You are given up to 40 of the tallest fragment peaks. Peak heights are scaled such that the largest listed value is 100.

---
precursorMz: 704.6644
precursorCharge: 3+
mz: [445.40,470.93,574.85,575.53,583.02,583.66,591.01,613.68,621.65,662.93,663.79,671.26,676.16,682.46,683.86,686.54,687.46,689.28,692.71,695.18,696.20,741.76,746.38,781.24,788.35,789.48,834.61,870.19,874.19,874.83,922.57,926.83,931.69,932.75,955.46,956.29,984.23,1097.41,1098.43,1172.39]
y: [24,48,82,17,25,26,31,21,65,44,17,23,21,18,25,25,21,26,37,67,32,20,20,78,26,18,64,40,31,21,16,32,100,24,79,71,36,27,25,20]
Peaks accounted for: {"445.40": "y4+", "470.93": "y9++", "583.02": "y16+++", "613.68": "y12++", "621.65": "y17+++", "662.93": "y13++", "671.26": "b5-H2O+", "683.86": "b12++", "689.28": "b5+", "741.76": "b13++", "746.38": "y7+", "781.24": "y15++", "788.35": "b6+", "834.61": "b15++", "870.19": "b16++", "874.19": "y16++", "922.57": "y17-H2O++ or y9-H2O+", "926.83": "b17++", "931.69": "y17++", "1172.39": "b10+"}
Top candidate: SYDWHVVAVDGHDADAINK (99%)
Modifications: none; Elemental formula: C93H134N26O31; Monoisotopic mass: 2110.9708 Da; Backbone bonds with an ion: 12 of 18; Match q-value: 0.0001; Measured neutral mass: 2110.971 Da; Order not shown by the fragments: S1-Y2, A8-D10, G11-H12, A14-D15, N18-K19

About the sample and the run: The study covers Bathymodiolus thermophilus and Bathymodiolus azoricus. The proteins had been digested by trypsin. Fragment tolerance: 0.5 m/z.